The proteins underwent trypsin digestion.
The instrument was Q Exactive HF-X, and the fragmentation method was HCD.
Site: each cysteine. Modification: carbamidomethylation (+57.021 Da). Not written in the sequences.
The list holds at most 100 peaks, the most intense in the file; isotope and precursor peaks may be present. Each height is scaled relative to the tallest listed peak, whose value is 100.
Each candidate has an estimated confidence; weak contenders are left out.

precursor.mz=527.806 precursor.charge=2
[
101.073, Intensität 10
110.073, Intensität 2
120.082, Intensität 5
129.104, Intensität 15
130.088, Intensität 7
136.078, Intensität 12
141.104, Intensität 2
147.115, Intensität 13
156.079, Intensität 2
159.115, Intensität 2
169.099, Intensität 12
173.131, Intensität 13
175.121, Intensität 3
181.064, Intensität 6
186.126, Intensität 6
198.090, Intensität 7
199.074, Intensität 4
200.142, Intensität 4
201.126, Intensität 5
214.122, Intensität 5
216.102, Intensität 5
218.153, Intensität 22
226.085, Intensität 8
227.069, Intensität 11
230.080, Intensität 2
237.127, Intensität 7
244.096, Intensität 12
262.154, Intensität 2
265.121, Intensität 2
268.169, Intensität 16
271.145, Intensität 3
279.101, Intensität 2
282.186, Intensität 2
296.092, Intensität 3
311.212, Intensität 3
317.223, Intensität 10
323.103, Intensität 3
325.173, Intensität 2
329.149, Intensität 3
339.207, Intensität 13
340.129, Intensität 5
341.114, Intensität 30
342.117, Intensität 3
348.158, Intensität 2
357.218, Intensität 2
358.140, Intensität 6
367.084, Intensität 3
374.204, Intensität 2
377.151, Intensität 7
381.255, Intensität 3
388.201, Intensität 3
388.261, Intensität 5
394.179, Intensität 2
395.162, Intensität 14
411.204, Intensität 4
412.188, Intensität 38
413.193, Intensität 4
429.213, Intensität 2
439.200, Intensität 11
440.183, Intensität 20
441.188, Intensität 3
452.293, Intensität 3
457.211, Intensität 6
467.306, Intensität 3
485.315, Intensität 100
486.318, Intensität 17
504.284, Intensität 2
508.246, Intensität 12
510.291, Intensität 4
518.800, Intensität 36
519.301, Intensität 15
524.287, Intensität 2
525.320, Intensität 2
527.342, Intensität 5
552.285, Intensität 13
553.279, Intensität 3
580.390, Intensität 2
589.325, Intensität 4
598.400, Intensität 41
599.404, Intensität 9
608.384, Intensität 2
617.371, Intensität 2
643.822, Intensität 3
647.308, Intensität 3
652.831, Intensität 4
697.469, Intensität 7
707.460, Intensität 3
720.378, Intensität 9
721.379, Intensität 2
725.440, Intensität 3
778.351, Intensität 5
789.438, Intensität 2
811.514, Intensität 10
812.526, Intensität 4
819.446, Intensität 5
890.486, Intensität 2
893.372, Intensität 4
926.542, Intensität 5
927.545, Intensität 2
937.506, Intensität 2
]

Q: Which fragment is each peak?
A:
- a1, 101.073
- y1-H2O, 129.104
- y1-NH3, 130.088
- internal PA-CO, 141.104
- y1, 147.115
- internal PA, 169.099
- internal NV-CO, 186.126
- y2-H2O, 200.142
- y2-NH3, 201.126
- internal NV, 214.122
- a2, 216.102
- y2, 218.153
- b2-H2O, 226.085
- b2-NH3, 227.069
- internal DN, 230.080
- b2, 244.096
- internal PAV, 268.169
- internal IPA, 282.186
- y3, 317.223
- internal DNV, 329.149
- internal PAVA, 339.207
- b3-H2O, 340.129
- b3-NH3, 341.114
- b3-NH3 iso1, 342.117
- b3, 358.140
- internal VIPA, 381.255
- y4, 388.261
- a4, 429.213
- b4-H2O, 439.200
- b4-NH3, 440.183
- b4-NH3 iso1, 441.188
- b4, 457.211
- y5, 485.315
- y5 iso1, 486.318
- prec-H2O++, 518.800
- prec-H2O++ iso1, 519.301
- b5-H2O, 552.285
- y6, 598.400
- y6 iso1, 599.404
- y7, 697.469
- b7-H2O, 720.378
- b7-H2O iso1, 721.379
- y8, 811.514
- b8-H2O, 819.446
- b9-H2O, 890.486
- y9, 926.542
- y9 iso1, 927.545

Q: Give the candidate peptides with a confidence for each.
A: QDNVIPAVAK 0.99

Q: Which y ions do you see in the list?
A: y1, y2, y3, y4, y5, y6, y7, y8 and y9.

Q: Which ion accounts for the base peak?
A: Assignment for m/z 485.315: y5, i.e. the last 5 residues (PAVAK), charge 1+.